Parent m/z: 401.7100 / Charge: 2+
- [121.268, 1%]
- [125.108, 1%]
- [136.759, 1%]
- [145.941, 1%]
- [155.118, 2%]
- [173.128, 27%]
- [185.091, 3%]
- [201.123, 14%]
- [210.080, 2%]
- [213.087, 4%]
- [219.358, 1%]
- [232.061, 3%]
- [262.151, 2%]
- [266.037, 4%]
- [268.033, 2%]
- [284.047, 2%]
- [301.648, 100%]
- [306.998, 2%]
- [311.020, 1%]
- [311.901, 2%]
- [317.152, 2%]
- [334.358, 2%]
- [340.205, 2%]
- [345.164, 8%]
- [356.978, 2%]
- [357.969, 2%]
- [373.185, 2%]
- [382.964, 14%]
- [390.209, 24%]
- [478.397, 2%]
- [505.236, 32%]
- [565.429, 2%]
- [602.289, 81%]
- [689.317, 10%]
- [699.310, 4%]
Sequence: LSPDQSR
Probability correct: 90%
Chemical formula: C32H55N11O13 | Theoretical neutral mass: 801.3981 Da | Explained intensity: 85% | Bonds covered: 5 of 6 | Protein: Ras-related protein Rab-7b (RAB7B, Q96AH8) | Location: 189-195 | Species: Homo sapiens | Measured neutral mass: 801.405 Da
Labelled peaks: y2+ = 262.151, y3+ = 390.209, y4+ = 505.236, y5+ = 602.289, y5++ = 301.648, y6+ = 689.317, y6++ = 345.164, b2+ = 201.123, y3-NH3+ = 373.185, a2+ = 173.128, internal SP = 185.091, internal PD = 213.087

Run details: Sample from Homo sapiens. Protease for the digest: trypsin. Fragmented by HCD.